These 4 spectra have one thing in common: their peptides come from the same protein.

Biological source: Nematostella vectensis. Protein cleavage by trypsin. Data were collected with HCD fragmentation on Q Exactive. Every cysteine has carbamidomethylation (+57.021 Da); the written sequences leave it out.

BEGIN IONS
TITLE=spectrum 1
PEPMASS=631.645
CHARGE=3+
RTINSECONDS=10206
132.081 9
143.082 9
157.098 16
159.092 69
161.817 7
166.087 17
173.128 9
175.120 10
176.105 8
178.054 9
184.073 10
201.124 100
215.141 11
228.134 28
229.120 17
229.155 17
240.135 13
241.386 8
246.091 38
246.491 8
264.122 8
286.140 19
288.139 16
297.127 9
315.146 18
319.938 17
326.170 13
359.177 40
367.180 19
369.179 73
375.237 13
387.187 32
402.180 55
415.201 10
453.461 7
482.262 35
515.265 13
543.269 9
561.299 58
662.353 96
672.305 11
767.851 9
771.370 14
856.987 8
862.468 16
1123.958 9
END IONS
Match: DIWQEVMESLTGESLR
Chance of being right: 0.99
Other contenders: -
Fragment annotation: 159.092 is immonium W, 175.120 is y1, 201.124 is a2, 229.120 is b2, 375.237 is y3, 387.187 is internal GESL, 415.201 is b3, 561.299 is y5, 662.353 is y6, 672.305 is b5, 771.370 is b6, 862.468 is y8

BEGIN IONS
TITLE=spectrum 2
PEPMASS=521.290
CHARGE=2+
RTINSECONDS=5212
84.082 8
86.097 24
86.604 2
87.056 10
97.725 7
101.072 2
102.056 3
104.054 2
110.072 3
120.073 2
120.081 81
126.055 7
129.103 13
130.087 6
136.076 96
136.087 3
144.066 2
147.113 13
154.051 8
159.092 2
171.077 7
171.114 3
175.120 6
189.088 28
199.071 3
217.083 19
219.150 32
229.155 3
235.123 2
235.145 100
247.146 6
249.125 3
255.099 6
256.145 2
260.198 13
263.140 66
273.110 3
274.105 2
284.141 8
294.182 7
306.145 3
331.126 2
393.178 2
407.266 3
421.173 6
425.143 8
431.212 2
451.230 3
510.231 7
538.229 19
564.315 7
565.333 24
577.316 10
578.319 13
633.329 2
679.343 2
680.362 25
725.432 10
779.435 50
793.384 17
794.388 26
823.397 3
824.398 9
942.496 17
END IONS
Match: VYVDTGFLK
Chance of being right: 0.99
Other contenders: -
Fragment annotation: 84.082 is immonium K-NH3, 86.097 is immonium L/I, 120.081 is immonium F, 129.103 is y1-H2O, 130.087 is y1-NH3, 136.076 is immonium Y, 147.113 is y1, 189.088 is internal DT-CO, 199.071 is internal DT-H2O, 217.083 is internal DT, 235.145 is a2, 260.198 is y2, 263.140 is b2, 274.105 is internal DTG, 306.145 is internal TGF, 407.266 is y3, 421.173 is internal DTGF, 565.333 is y5, 680.362 is y6, 779.435 is y7, 942.496 is y8

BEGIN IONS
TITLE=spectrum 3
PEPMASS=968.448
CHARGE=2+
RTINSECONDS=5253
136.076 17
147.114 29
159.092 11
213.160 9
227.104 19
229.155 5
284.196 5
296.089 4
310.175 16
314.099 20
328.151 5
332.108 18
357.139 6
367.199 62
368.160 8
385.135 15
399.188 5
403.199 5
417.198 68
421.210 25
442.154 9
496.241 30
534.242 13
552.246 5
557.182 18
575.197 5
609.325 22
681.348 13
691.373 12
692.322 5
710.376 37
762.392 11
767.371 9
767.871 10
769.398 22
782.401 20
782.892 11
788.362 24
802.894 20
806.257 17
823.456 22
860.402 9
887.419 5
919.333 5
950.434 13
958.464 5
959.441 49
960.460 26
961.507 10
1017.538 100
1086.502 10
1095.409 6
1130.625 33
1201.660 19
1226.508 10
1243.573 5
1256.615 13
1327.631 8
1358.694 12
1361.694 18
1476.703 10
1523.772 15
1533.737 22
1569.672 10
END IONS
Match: ESDAGDCAIGHLTLEGYK
Chance of being right: 0.99
Other contenders: -
Fragment annotation: 136.076 is immonium Y, 147.114 is y1, 310.175 is y2, 314.099 is b3-H2O, 332.108 is b3, 367.199 is y3, 385.135 is b4-H2O, 442.154 is b5-H2O, 496.241 is y4, 557.182 is b6-H2O, 575.197 is b6, 609.325 is y5, 681.348 is y12^2+, 710.376 is y6, 767.371 is y14^2+, 767.871 is y14^2+ M+1, 802.894 is y15^2+, 806.257 is b8, 823.456 is y7, 860.402 is y16^2+, 919.333 is b9, 959.441 is precursor-H2O^2+, 1017.538 is y9, 1095.409 is b11-H2O, 1130.625 is y10, 1201.660 is y11, 1226.508 is b12, 1361.694 is y12, 1476.703 is y13, 1533.737 is y14, 1569.672 is b15

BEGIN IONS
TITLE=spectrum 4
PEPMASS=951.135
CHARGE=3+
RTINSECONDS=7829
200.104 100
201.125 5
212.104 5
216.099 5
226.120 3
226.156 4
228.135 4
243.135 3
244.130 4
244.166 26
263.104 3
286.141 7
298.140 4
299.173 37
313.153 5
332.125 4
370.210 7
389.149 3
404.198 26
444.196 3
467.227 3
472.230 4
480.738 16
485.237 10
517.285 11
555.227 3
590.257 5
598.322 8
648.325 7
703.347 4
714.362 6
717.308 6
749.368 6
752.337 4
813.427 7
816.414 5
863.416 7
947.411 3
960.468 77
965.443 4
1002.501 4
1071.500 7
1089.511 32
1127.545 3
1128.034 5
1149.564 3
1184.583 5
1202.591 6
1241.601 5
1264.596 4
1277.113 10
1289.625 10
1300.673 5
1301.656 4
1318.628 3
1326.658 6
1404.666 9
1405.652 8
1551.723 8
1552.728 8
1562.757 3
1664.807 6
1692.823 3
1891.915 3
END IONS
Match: AQVADINTMDKLFDSIEPNTMLCPK
Chance of being right: 0.99
Other contenders: -
Fragment annotation: 200.104 is b2, 201.125 is internal SI, 212.104 is internal PN, 216.099 is internal NT, 226.156 is y2-H2O, 228.135 is internal QV, 243.135 is internal IE, 244.130 is internal DK, 244.166 is y2, 263.104 is internal FD, 286.141 is internal VAD, 299.173 is b3, 313.153 is internal PNT, 370.210 is b4, 404.198 is y3, 444.196 is internal PNTM, 467.227 is b5-H2O, 480.738 is y8^2+, 485.237 is b5, 517.285 is y4, 598.322 is b6, 648.325 is y5, 717.308 is internal PNTMLC, 749.368 is y6, 863.416 is y7, 960.468 is y8, 1071.500 is y9-H2O, 1089.511 is y9, 1127.545 is y19^2+, 1184.583 is y10-H2O, 1202.591 is y10, 1241.601 is y21^2+, 1277.113 is y22^2+, 1289.625 is y11, 1300.673 is b12, 1404.666 is y12, 1551.723 is y13, 1552.728 is y13 M+1, 1562.757 is b14, 1664.807 is y14, 1891.915 is b17

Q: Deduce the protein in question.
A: Acid phosphatase (NEMVEDRAFT_v1g239170, A7RLP2).

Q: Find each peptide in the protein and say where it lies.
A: ESDAGDCAIGHLTLEGYK (107-124), VYVDTGFLK (136-144), AQVADINTMDKLFDSIEPNTMLCPK (184-208), DIWQEVMESLTGESLR (331-346).

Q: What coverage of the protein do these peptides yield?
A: The covered part amounts to 68 of 460 residues (15%).